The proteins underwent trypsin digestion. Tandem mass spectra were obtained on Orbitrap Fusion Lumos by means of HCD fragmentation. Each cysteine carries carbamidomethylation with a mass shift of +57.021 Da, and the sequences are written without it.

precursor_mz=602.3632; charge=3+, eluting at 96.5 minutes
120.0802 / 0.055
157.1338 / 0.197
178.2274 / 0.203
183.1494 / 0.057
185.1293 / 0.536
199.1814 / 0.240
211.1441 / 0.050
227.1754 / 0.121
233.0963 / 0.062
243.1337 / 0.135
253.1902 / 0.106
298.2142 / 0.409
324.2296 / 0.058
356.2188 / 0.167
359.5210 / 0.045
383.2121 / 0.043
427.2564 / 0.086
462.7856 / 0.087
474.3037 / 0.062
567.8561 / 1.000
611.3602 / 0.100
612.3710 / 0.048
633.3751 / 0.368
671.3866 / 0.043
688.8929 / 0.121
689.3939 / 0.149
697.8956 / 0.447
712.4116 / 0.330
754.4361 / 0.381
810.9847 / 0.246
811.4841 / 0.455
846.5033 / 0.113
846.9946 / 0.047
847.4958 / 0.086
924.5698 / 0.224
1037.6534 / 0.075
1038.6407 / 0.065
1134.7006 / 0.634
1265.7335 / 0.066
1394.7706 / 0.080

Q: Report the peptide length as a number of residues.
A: The peptide is 16 residues long.

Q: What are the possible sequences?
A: IALLEMPLLVTHSIVR
Posterior probability: 99%
Next best: none in contention

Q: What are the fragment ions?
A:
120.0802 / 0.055 n/a
157.1338 / 0.197 a2
178.2274 / 0.203 n/a
183.1494 / 0.057 int. PL-CO
185.1293 / 0.536 b2
199.1814 / 0.240 int. LL-CO
211.1441 / 0.050 int. PL
227.1754 / 0.121 int. LL
233.0963 / 0.062 n/a
243.1337 / 0.135 int. LE
253.1902 / 0.106 n/a
298.2142 / 0.409 b3
324.2296 / 0.058 int. PLL
356.2188 / 0.167 int. LLE
359.5210 / 0.045 n/a
383.2121 / 0.043 n/a
427.2564 / 0.086 int. ALLE
462.7856 / 0.087 y8++
474.3037 / 0.062 y4
567.8561 / 1.000 y10++
611.3602 / 0.100 y5
612.3710 / 0.048 n/a
633.3751 / 0.368 y11++
671.3866 / 0.043 b6
688.8929 / 0.121 y12-H2O++
689.3939 / 0.149 y12-NH3++
697.8956 / 0.447 y12++
712.4116 / 0.330 y6
754.4361 / 0.381 y13++
810.9847 / 0.246 y14++
811.4841 / 0.455 y7
846.5033 / 0.113 y15++
846.9946 / 0.047 n/a
847.4958 / 0.086 n/a
924.5698 / 0.224 y8
1037.6534 / 0.075 y9
1038.6407 / 0.065 n/a
1134.7006 / 0.634 y10
1265.7335 / 0.066 y11
1394.7706 / 0.080 y12

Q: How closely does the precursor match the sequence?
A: Against the calculated m/z of 602.3621, the error is +1.8 ppm.

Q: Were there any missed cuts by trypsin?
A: None present.

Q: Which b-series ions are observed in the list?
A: b2, b3 and b6.

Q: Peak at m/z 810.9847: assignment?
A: Peak m/z 810.9847 -> y14++: the last 14 residues (LLEMPLLVTHSIVR), charge 2+.